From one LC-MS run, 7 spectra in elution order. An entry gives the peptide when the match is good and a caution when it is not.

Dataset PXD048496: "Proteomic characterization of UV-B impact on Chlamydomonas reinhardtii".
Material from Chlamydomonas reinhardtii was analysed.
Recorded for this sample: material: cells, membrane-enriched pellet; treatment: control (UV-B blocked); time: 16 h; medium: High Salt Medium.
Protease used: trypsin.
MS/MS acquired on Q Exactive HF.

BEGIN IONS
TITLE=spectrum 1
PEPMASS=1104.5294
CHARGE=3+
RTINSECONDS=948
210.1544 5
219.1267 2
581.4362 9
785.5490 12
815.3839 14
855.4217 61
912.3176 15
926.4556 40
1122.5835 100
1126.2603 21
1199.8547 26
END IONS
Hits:
1. APGASAEHGPSPAANNISGSGAGTEPVAPSPTGPSGR picked at isotope +1: 60%
2. something unlisted: 40%
Measured neutral mass: 3310.566 Da (M+1 peak)
Fragment ions:
m/z 815.3839: b18++
m/z 855.4217: y9+
m/z 926.4556: y10+
m/z 1122.5835: y12+

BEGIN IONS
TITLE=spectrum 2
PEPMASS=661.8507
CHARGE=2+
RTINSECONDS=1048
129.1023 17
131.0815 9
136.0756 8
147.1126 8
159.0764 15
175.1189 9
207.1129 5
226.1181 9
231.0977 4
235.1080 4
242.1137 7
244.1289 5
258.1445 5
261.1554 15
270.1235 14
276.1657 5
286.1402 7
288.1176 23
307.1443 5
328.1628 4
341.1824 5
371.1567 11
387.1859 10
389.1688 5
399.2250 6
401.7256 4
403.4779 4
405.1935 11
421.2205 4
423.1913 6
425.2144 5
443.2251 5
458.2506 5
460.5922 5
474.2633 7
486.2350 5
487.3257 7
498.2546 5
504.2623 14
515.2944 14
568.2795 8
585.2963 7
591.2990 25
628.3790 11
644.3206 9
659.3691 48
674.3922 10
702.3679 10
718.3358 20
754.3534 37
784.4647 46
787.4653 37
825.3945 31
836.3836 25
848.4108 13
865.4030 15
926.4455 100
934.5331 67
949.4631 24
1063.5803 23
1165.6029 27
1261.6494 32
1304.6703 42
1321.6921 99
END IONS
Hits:
1. SATEFKGDLLNK: 99%
Calculated monoisotopic mass: 1321.6878 Da | Intensity explained: 31% | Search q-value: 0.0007 | Species: Chlamydomonas reinhardtii | Measured neutral mass: 1321.687 Da | Peptide ends: one end was not made by the enzyme
Fragment ions:
m/z 129.1023: y1-H2O+
m/z 131.0815: a2+
m/z 147.1126: y1+
m/z 159.0764: b2+
m/z 242.1137: b3-H2O+
m/z 244.1289: y2-NH3+
m/z 261.1554: y2+
m/z 286.1402: internal GDL
m/z 371.1567: b4-H2O+
m/z 389.1688: b4+
m/z 399.2250: internal GDLL
m/z 487.3257: y4+
m/z 659.3691: y6+
m/z 787.4653: y7+
m/z 836.3836: b8+
m/z 934.5331: y8+
m/z 949.4631: b9+
m/z 1063.5803: y9+

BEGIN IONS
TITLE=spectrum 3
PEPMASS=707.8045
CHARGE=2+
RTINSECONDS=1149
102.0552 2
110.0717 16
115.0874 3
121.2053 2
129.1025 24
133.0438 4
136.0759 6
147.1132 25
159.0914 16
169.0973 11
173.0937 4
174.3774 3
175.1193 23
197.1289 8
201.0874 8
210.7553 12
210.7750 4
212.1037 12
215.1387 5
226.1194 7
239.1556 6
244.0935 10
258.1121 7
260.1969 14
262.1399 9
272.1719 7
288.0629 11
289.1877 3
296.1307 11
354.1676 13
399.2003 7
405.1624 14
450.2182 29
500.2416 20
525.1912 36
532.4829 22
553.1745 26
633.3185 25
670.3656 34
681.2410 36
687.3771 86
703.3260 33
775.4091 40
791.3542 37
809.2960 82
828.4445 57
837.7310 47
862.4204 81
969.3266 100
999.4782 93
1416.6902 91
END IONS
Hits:
1. C[Pyro-carbamidomethyl]GSQHQQC[Carbamidomethyl]WLK: 70%
2. something unlisted: 30%
Measured neutral mass: 1413.594 Da
Fragment ions:
m/z 110.0717: imm(H)
m/z 129.1025: y1-H2O+
m/z 133.0438: imm(C(cam))
m/z 147.1132: y1+
m/z 159.0914: imm(W)
m/z 260.1969: y2+
m/z 288.0629: b3+
m/z 500.2416: y7++
m/z 553.1745: b5+
m/z 681.2410: b6+
m/z 809.2960: b7+
m/z 862.4204: y6+
m/z 969.3266: b8+
m/z 999.4782: y7+

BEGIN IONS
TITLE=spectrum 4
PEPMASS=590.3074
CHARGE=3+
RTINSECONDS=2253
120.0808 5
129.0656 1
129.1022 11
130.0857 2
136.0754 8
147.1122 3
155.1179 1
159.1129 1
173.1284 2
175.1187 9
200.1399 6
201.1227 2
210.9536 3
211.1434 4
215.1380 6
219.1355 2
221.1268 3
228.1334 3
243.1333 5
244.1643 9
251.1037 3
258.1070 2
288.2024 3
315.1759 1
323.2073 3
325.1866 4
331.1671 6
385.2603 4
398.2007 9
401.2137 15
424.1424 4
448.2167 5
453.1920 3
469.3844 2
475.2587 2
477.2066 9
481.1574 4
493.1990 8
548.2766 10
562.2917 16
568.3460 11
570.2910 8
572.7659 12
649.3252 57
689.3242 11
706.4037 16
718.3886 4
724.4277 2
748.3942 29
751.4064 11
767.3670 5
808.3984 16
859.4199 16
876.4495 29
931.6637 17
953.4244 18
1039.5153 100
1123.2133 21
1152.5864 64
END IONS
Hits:
1. IEDEKIYQVTFPER picked at isotope +2: 99%
Calculated monoisotopic mass: 1765.8887 Da | Intensity explained: 57% | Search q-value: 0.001 | Species: Chlamydomonas reinhardtii | Measured neutral mass: 1767.900 Da (M+2 peak)
Fragment ions:
m/z 120.0808: imm(F)
m/z 136.0754: imm(Y)
m/z 173.1284: internal VT-CO
m/z 175.1187: y1+
m/z 200.1399: internal QV-CO
m/z 201.1227: internal VT
m/z 215.1380: a2+
m/z 228.1334: internal QV
m/z 243.1333: b2+
m/z 401.2137: y3+
m/z 548.2766: y4+
m/z 649.3252: y5+
m/z 748.3942: y6+
m/z 859.4199: y7-NH3+
m/z 876.4495: y7+
m/z 1039.5153: y8+
m/z 1152.5864: y9+

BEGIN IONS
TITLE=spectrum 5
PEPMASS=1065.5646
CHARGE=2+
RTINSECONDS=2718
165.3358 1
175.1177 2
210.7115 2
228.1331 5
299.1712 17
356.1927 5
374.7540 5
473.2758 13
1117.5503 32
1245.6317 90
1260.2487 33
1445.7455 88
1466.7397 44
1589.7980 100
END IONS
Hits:
1. VQALQGSSLGAAC[Carbamidomethyl]LSNVAVQR picked at isotope +1: 90%
Calculated monoisotopic mass: 2128.1059 Da | Intensity explained: 72% | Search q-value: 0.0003 | Species: Chlamydomonas reinhardtii | Measured neutral mass: 2129.115 Da (M+1 peak)
Fragment ions:
m/z 175.1177: y1+
m/z 228.1331: b2+
m/z 299.1712: b3+
m/z 473.2758: y4+
m/z 1245.6317: y12+
m/z 1445.7455: y14+
m/z 1589.7980: y16+

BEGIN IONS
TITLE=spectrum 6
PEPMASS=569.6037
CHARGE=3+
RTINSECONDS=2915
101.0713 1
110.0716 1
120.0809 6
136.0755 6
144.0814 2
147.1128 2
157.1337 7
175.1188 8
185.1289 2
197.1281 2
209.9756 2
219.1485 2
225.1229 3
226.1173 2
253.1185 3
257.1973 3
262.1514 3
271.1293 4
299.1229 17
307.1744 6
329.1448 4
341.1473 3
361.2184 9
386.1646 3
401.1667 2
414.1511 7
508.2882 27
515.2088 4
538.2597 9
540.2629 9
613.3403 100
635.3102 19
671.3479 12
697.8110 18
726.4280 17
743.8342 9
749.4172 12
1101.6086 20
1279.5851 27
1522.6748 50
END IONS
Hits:
1. ALQDAALSDEYFVSR plus a sodium ion in place of a proton (+21.982 Da), site not determined: 90%
Species: Chlamydomonas reinhardtii | Measured neutral mass: 1705.789 Da
Fragment ions:
m/z 101.0713: imm(Q)
m/z 120.0809: imm(F)
m/z 136.0755: imm(Y)
m/z 157.1337: a2+
m/z 175.1188: y1+
m/z 185.1289: b2+
m/z 262.1514: y2+
m/z 361.2184: y3+
m/z 386.1646: internal QDAA
m/z 508.2882: y4+
m/z 671.3479: y5+
m/z 697.8110: y12++
m/z 1279.5851: y11+
m/z 1522.6748: y13+

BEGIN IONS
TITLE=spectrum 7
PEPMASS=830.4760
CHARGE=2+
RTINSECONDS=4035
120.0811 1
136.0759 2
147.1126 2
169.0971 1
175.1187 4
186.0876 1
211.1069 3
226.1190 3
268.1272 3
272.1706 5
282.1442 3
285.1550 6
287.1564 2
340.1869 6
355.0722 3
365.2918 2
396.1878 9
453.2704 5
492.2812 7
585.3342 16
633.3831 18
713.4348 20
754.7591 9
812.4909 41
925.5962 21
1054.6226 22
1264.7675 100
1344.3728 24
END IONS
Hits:
1. LN[Ammonia-loss]GQPLELVKPEALR: 35%
2. LNGQ[Ammonia-loss]PLELVKPEALR: 35%
3. something unlisted: 30%
Measured neutral mass: 1658.937 Da
Fragment ions (best match):
m/z 175.1187: y1+
m/z 186.0876: internal GQ
m/z 211.1069: b2+
m/z 226.1190: internal QP
m/z 268.1272: b3+
m/z 340.1869: internal PLE
m/z 396.1878: b4+
m/z 453.2704: internal PLEL
m/z 585.3342: y5+
m/z 713.4348: y6+
m/z 812.4909: y7+
m/z 925.5962: y8+
m/z 1054.6226: y9+
m/z 1264.7675: y11+